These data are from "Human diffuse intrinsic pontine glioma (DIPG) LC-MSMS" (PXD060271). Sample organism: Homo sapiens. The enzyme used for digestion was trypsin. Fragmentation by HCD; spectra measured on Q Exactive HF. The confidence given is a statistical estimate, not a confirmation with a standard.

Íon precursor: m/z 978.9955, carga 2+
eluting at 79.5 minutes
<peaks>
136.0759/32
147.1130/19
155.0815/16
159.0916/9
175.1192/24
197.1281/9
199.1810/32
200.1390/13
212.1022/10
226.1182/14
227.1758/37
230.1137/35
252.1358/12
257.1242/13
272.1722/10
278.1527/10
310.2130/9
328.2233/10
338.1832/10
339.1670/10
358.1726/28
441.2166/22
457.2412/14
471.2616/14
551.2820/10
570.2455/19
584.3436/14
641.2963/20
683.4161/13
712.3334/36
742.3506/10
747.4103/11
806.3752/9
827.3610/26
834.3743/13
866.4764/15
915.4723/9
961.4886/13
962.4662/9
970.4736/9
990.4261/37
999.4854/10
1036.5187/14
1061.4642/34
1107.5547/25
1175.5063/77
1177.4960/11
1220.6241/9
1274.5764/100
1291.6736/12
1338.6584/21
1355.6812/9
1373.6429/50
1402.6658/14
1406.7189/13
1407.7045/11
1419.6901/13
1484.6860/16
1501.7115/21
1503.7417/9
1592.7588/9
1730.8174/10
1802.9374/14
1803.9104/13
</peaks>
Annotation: 147.11 = y1 +K, 747.41 = y7, 1036.52 = y10 +SSD, 1107.55 = y11 +A, 1220.62 = y12 +I, 1291.67 = y13 +A, 1406.72 = y14 +D, 1592.76 = y15 +E[Carbamidomethyl], 1802.94 = y17 +PI, 155.08 = b2 +GP, 252.14 = b3 +P, 551.28 = b5 +IE[Carbamidomethyl], 970.47 = prec-NH3++
Match: GPPIE[Carbamidomethyl]DAIASSDVLETASK
ID confidence: low, 40%
Neutral mass: 1955.976 Da